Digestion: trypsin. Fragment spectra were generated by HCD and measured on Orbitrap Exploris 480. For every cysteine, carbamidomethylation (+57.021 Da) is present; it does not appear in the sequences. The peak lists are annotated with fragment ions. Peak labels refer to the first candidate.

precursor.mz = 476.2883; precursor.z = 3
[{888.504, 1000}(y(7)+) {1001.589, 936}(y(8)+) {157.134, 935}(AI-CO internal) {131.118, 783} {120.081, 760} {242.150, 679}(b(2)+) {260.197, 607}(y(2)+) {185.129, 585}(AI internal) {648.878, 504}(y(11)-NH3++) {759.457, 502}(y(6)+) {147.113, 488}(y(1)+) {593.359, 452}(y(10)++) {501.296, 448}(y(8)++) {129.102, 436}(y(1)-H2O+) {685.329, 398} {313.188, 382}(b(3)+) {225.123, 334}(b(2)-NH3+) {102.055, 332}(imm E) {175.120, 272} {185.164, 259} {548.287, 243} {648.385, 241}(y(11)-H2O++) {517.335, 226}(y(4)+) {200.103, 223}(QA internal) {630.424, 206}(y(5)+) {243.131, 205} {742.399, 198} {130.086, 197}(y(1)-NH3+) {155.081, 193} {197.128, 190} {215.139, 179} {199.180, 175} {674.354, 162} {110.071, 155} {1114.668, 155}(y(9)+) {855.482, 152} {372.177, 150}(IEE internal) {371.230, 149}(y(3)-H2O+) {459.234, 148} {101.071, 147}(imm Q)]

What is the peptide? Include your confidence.
IQAIIEEIKELK (99%)

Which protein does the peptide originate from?
Protein translocase subunit SecA (secA, Q1MB97, Rhizobium johnstonii), residues 530 to 541; number of other genes with the same peptide: 1.

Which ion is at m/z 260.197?
The peak at m/z 260.197 is the ion y(2)+, which here means the last 2 residues (LK), charge 1+.

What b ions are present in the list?
b2 and b3.

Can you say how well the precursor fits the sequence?
-0.8 ppm, based on a calculated m/z of 476.2887.